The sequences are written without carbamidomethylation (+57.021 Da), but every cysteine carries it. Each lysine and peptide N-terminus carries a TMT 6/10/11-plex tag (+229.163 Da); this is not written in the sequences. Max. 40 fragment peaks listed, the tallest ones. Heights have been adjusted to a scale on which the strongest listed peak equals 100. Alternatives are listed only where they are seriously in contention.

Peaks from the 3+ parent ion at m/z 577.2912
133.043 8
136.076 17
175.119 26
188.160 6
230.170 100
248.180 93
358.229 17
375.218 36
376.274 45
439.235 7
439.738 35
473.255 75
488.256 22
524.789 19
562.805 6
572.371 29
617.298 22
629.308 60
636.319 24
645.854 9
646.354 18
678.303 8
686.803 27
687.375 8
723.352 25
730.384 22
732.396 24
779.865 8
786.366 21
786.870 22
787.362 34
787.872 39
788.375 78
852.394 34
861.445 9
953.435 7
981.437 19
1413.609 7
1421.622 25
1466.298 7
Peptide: QDYSEECGRK
P(correct): 0.99
Mods: only the fixed ones
Elemental formula: C66[13C]8H118N18[15N]2O25S
Precursor mass error: +0.6 ppm
Protein's organism: Homo sapiens
Order taken from the database: C7-R9
Annotation: 133.043 [imm(C(cam))] | 136.076 [imm(Y)] | 230.170 [cleaved tag] | 358.229 [b1] | 375.218 [y4++] | 376.274 [y1] | 439.738 [y5++] | 473.255 [b2] | 572.371 [y3-NH3] | 629.308 [y8++] | 636.319 [b3] | 678.303 [y9-NH3++] | 723.352 [b4] | 732.396 [y4-NH3] | 852.394 [b5] | 861.445 [y5-NH3] | 953.435 [a6] | 981.437 [b6]

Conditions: Sample origin: Homo sapiens. Sample conditions: material: lung tissue; clinical group: never-smoker lung adenocarcinoma without EGFR or ALK alteration; extract: tryptic peptides, high-pH reversed-phase fraction, global proteome; fraction: 12. Protease used: trypsin. Measured on Q Exactive (HCD).